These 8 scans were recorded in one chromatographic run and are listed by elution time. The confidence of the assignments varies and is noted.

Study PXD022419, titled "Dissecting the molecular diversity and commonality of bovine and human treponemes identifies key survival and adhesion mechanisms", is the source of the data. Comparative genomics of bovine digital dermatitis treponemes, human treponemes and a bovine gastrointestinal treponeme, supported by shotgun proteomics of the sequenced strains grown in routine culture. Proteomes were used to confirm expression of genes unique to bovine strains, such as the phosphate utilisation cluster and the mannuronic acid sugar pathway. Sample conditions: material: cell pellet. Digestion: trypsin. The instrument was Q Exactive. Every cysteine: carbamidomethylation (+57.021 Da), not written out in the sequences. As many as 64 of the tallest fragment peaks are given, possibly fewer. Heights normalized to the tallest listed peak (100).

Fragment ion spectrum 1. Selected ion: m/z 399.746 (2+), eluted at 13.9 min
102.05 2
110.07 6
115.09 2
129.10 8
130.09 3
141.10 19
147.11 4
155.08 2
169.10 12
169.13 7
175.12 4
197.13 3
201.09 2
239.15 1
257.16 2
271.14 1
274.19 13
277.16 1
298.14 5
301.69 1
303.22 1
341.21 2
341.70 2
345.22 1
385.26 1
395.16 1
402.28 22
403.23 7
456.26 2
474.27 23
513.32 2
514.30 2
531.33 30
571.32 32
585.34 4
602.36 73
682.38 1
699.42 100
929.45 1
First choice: VPAEVRK (near certain, 99%)
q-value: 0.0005 | Source protein: ABC transporter substrate-binding protein PnrA-like domain-containing protein (HMPREF9195_01189, A0AA87NRV4) | Residues the ladder does not order: none
Peaks accounted for: y1 (147.11), y2 (303.22), y3 (402.28), y4 (531.33), y5 (602.36), y5^2 (301.69), y6 (699.42), b2 (197.13), y1-H2O (129.10), y1-NH3 (130.09), y3-NH3 (385.26), y4-H2O (513.32), y4-NH3 (514.30), y4-H2O^2 (257.16), y5-NH3 (585.34), y6-H2O^2 (341.21), y6-NH3^2 (341.70), a2 (169.13), int PA-CO (141.10), int PA (169.10), int AE (201.09), int PAE (298.14), int AEVR (456.26), immonium E (102.05)

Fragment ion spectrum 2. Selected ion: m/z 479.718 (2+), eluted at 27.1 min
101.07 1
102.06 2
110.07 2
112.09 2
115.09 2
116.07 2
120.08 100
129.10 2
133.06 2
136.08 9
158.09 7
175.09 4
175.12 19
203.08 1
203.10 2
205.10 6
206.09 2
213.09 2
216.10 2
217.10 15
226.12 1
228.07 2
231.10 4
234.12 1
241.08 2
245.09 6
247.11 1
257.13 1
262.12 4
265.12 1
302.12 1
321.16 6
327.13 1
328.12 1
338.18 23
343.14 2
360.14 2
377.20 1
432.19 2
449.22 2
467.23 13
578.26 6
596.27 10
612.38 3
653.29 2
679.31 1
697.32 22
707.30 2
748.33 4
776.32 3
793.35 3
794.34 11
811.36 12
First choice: FNTEEYR (near certain, 99%)
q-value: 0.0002 | Source protein: Transketolase (HMPREF9195_01906, A0AA87TEG7) | Residues the ladder does not order: none
Peaks accounted for: y1 (175.12), y2 (338.18), y3 (467.23), y4 (596.27), y5 (697.32), y6 (811.36), b2 (262.12), y1-NH3 (158.09), y2-NH3 (321.16), y3-H2O (449.22), y4-H2O (578.26), y5-H2O (679.31), y6-H2O (793.35), y6-NH3 (794.34), b2-NH3 (245.09), a2 (234.12), int TE-CO (203.10), int TE-H2O (213.09), int NT (216.10), int TE (231.10), int TEE (360.14), immonium E (102.06), immonium R-NH3 (112.09), immonium F (120.08), immonium Y (136.08)

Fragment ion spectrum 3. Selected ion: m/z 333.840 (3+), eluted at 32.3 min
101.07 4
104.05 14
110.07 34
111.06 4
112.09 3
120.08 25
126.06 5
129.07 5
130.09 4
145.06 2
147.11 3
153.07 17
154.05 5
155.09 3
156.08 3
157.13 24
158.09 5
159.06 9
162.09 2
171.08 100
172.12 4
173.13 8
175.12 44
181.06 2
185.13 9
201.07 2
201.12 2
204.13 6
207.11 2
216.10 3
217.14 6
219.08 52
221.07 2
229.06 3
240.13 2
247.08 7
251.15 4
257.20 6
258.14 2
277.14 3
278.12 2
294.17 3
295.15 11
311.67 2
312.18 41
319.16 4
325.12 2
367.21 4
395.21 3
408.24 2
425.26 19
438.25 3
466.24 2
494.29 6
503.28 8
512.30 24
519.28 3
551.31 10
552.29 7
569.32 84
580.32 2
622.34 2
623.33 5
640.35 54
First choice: DMLAGSLHR (near certain, 99%)
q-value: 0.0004 | Source protein: DUF5940 domain-containing protein (HMPREF9195_01244, A0AA87TGM3) | Residues the ladder does not order: D1-M2
Peaks accounted for: y1 (175.12), y2 (312.18), y3 (425.26), y4 (512.30), y5 (569.32), y6 (640.35), b2 (247.08), y1-NH3 (158.09), y2-H2O (294.17), y2-NH3 (295.15), y3-NH3 (408.24), y4-H2O (494.29), y5-H2O (551.31), y5-NH3 (552.29), y6-H2O (622.34), y6-NH3 (623.33), y6-H2O^2 (311.67), b2-H2O (229.06), a2 (219.08), int AG-CO (101.07), int AG (129.07), int GS (145.06), int LA-CO (157.13), int SL-CO (173.13), int LA (185.13), int SL (201.12), int AGS (216.10), int GSL-H2O (240.13), int LH (251.15), int GSL (258.14), int GSLH (395.21), immonium M (104.05), immonium H (110.07), immonium R-NH3 (112.09)

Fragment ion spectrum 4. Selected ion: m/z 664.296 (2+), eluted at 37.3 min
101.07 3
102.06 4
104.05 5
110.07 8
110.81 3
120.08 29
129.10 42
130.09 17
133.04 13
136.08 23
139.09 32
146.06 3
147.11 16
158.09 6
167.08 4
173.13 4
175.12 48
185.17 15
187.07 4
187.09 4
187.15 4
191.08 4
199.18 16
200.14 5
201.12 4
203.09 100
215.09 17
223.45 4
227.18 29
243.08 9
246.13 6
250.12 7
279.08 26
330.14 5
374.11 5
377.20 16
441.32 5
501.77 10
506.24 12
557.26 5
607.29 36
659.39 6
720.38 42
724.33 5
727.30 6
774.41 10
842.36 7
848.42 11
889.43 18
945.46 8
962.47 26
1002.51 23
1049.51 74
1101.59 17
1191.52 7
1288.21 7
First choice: M[+15.9949]MSNQLTEAMR (likely, 70%) or MM[+15.9949]SNQLTEAMR (long shot, 30%)
Positional isomers that this scan does not fully resolve.
Source protein: Methyl-accepting chemotaxis protein (HMPREF9195_00228, A0AA87TFH6)
Peaks accounted for under the best match: y1 (175.12), y3 (377.20), y4 (506.24), y5 (607.29), y6 (720.38), y7 (848.42), y8 (962.47), y9 (1049.51), b2 (279.08), y1-NH3 (158.09), y8-NH3 (945.46), b2-CH4SO (215.09), int SNQ (330.14), immonium Q (101.07), immonium E (102.06), immonium M (104.05)

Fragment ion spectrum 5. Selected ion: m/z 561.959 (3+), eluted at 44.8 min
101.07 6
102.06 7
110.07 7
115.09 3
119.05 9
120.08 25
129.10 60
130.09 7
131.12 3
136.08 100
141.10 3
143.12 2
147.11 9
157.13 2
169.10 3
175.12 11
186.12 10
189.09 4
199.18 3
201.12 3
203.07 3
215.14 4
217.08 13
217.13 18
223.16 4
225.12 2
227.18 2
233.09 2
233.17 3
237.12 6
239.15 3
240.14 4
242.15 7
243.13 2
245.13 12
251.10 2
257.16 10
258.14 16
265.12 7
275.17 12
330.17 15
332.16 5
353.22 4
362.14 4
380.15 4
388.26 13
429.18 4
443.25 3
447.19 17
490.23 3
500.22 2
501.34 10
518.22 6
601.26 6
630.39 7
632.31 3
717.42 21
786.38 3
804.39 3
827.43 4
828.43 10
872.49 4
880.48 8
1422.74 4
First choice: GKPFSDATYSEILQK (near certain, 99%)
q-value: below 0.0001 | Source protein: Outer membrane protein assembly factor BamA (HMPREF9195_01345, A0AA87NRY2) | Residues the ladder does not order: G1-K2, P3-D6, A7-T8
Peaks accounted for: y1 (147.11), y2 (275.17), y3 (388.26), y4 (501.34), y5 (630.39), y6 (717.42), y7 (880.48), b2 (186.12), b6 (632.31), b8 (804.39), y1-H2O (129.10), y1-NH3 (130.09), y2-H2O (257.16), y2-NH3 (258.14), b2-NH3 (169.10), b8-H2O (786.38), int SE-CO (189.09), int IL-CO (199.18), int SD (203.07), int EI-CO (215.14), int SE (217.08), int PF-CO (217.13), int EI-H2O (225.12), int IL (227.18), int YS-H2O (233.09), int TY-CO (237.12), int LQ (242.15), int EI (243.13), int PF (245.13), int YS (251.10), int TY (265.12), int SEI (330.17), int PFS (332.16), int YSE-H2O (362.14), int YSE (380.15), int SEIL (443.25), int PFSD (447.19), int PFSDA (518.22), immonium Q (101.07), immonium E (102.06), immonium F (120.08), immonium Y (136.08)

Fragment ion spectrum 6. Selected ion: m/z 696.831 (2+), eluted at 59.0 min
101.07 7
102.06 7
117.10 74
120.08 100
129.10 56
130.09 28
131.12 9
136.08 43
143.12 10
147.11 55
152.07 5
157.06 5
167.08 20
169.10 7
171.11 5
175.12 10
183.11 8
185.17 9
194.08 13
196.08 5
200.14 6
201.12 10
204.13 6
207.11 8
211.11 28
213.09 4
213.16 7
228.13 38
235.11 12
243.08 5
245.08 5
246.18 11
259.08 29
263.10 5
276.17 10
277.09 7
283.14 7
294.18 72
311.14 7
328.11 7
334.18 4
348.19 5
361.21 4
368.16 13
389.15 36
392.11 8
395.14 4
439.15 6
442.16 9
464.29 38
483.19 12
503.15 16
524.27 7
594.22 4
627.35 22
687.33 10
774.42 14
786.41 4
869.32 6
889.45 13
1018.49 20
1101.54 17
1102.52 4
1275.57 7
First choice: VQM[+15.9949]EDFYGIFK (near certain, 99%)
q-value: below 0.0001 | Source protein: Pyruvate, phosphate dikinase (HMPREF9195_01616, A0AA87NSD1) | Residues the ladder does not order: V1-Q2, G8-I9
Peaks accounted for: y1 (147.11), y2 (294.18), y4 (464.29), y5 (627.35), y6 (774.42), y7 (889.45), y8 (1018.49), b2 (228.13), y1-H2O (129.10), y1-NH3 (130.09), y2-H2O (276.17), y10-H2O (1275.57), b2-NH3 (211.11), a2 (200.14), int GI-CO (143.12), int GI (171.11), int DF-CO (235.11), int ED (245.08), int M[+15.9949]E-H2O (259.08), int DF (263.10), int M[+15.9949]E (277.09), int FY-CO (283.14), int FY (311.14), int YGI (334.18), int FYG (368.16), int M[+15.9949]ED (392.11), int DFYG (483.19), immonium Q (101.07), immonium E (102.06), immonium F (120.08), immonium Y (136.08)

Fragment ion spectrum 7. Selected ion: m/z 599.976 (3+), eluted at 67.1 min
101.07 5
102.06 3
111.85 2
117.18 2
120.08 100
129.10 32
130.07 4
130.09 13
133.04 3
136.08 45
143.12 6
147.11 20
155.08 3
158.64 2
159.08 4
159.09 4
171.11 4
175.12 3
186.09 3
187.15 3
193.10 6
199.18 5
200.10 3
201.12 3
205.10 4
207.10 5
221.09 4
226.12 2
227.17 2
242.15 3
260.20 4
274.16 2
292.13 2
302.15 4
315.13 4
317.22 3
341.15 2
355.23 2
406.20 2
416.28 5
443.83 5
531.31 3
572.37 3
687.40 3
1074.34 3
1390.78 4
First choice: IQEEYPGFFDAQLLK (very likely, 90%)
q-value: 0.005 | Source protein: HD domain-containing protein (HMPREF9195_01447, A0AA87TES1) | Residues the ladder does not order: I1-Q2, E3-F9, A11-Q12
Peaks accounted for: y1 (147.11), y2 (260.20), y3^2 (187.15), y5 (572.37), y6 (687.40), b2 (242.15), y1-H2O (129.10), y1-NH3 (130.09), int PG (155.08), int LL-CO (199.18), int AQ (200.10), int LL (227.17), int PGF (302.15), int DAQ (315.13), immonium Q (101.07), immonium E (102.06), immonium F (120.08), immonium Y (136.08)

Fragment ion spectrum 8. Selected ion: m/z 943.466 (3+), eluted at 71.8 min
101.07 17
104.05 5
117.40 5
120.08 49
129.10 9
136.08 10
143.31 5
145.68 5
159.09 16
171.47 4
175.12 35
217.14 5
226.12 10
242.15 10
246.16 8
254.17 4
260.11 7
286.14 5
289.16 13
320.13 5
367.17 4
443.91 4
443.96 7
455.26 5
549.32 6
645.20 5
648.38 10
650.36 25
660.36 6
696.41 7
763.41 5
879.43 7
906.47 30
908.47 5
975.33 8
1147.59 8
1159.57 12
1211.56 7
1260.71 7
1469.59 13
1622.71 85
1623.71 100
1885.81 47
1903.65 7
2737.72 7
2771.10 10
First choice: LPQPEPPFIQIVCGSGDNGGDGYALAR (very likely, 90%)
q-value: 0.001 | Source protein: Bifunctional NAD(P)H-hydrate repair enzyme (nnrD, A0AA87NMM3) | Residues the ladder does not order: L1-F8, I9-Q10, C13-N18, G19-D21, G22-L25
Peaks accounted for: y1 (175.12), y2 (246.16), y6 (650.36), y9 (879.43), y15 (1469.59), b8 (906.47), b10 (1147.59), b11 (1260.71), int PPFI (455.26), immonium Q (101.07), immonium F (120.08), immonium Y (136.08)